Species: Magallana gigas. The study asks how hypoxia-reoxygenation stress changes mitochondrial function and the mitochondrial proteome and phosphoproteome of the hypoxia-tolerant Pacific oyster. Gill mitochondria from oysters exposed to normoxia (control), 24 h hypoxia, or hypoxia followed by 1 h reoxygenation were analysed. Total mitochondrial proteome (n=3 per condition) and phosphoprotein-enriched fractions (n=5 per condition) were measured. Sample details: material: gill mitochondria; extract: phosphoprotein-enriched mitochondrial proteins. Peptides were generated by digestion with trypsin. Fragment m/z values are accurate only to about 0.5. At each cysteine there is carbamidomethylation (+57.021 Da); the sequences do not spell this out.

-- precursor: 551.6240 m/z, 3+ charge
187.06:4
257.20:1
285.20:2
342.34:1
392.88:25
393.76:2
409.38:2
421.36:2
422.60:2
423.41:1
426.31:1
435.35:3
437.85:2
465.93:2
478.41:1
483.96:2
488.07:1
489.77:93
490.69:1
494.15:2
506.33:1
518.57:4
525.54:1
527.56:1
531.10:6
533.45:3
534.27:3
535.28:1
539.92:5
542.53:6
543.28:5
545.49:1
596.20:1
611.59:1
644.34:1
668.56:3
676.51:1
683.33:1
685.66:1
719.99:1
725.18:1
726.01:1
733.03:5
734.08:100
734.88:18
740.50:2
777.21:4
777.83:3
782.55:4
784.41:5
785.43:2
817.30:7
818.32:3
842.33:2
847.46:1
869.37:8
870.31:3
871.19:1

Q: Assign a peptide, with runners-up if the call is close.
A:
1. VSPDKDGGLPQQLGNK (high)

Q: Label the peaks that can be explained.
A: 784.41 = y7, 392.88 = y7 2+, 734.08 = y14 2+, 489.77 = y14 3+, 187.06 = b2, 869.37 = b9, 435.35 = b9 2+, 668.56 = b13 2+, 785.43 = y7 isotope, 870.31 = b9 isotope